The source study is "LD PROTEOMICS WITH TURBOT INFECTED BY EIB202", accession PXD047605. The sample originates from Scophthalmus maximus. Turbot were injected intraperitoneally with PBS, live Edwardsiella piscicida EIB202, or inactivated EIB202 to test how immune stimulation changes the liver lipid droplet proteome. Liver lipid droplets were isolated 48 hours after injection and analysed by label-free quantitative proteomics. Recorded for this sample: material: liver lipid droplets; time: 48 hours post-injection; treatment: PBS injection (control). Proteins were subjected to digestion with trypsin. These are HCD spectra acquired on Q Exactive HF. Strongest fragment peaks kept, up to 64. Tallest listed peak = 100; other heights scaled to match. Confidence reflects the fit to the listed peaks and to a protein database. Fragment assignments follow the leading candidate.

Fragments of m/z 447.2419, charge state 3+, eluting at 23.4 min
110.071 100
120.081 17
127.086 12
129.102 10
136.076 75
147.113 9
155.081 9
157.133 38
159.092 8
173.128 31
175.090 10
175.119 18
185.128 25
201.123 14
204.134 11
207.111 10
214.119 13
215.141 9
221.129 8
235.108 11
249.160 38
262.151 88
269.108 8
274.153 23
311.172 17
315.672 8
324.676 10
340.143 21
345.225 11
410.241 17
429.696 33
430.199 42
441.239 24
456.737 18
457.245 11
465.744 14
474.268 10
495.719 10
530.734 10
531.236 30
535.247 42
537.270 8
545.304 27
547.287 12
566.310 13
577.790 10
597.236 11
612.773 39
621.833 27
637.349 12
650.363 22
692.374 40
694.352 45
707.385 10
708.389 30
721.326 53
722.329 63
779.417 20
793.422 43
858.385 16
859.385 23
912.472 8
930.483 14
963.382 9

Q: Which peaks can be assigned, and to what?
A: 175.119 [y1 +R], 345.225 [y3 +GI], 474.268 [y4 +E], 545.304 [y5 +A], 692.374 [y6 +F], 793.422 [y7 +T], 930.483 [y8 +H], 465.744 [y8^2], 621.833 [y12^2], 155.081 [b2 +PG], 311.172 [b4 +GV], 410.241 [b5 +V], 274.153 [b6^2 +H], 324.676 [b7^2 +T], 457.245 [y4-17], 912.472 [y8-18], 456.737 [y8-18^2], 315.672 [b7-18^2], 127.086 [a2], 441.239 [prec-18^3], 214.119 [int. GGV], 110.071 [immonium H], 120.081 [immonium F]

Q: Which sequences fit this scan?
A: PGGVVHTFAEGIR, probability 0.99

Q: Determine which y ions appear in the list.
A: y1, y3, y4, y5, y6, y7, y8 and y12.

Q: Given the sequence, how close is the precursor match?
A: Expected m/z 447.2421; deviation -0.4 ppm.

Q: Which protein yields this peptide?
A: Myeloid-derived growth factor (mydgf, A0A8D3CDC0), residues 43 to 55.

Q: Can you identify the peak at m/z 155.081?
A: m/z 155.081 is b2: the first 2 residues (PG), charge 1+.